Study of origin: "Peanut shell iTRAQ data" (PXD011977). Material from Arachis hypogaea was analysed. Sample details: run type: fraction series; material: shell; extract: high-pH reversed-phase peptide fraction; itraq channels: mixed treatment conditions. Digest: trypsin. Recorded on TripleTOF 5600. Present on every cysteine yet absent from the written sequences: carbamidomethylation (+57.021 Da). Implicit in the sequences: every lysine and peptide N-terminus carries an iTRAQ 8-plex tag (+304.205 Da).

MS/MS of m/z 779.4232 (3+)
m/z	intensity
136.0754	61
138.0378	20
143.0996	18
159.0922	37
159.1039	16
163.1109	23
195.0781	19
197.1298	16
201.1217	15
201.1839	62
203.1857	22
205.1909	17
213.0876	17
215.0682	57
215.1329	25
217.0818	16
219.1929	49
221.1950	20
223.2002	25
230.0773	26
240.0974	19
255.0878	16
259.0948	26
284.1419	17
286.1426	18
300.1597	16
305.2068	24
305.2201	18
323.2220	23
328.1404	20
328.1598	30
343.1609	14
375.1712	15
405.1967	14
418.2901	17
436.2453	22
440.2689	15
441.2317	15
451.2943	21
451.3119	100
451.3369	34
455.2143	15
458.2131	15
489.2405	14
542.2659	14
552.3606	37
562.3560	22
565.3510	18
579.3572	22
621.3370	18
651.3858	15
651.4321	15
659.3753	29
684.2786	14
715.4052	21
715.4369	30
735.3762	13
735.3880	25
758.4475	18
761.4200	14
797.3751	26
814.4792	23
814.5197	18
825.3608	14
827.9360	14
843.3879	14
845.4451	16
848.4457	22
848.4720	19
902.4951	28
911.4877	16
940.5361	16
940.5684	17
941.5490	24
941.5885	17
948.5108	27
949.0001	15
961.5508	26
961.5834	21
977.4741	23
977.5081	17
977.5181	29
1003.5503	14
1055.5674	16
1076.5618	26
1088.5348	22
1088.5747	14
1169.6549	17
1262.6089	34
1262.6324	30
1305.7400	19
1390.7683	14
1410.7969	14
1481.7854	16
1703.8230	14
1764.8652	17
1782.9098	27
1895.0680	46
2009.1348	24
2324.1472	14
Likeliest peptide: MANNLEVDALFVYTK - 99%
Modified residues: only the fixed ones
Formula: C92[13C]14H170N24[15N]2O30S
Theoretical neutral mass: 2335.2707 Da
Precursor error: -9.8 ppm
Bonds covered: 11 of 14
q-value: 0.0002
Explained peaks:
mz,ion
136.0754,imm Y
436.2453,b1
451.3119,y1
552.3606,y2
621.3370,b3
715.4369,y3
735.3762,b4
848.4720,b5
961.5508,y5
977.5081,b6
1076.5618,b7
1262.6324,b9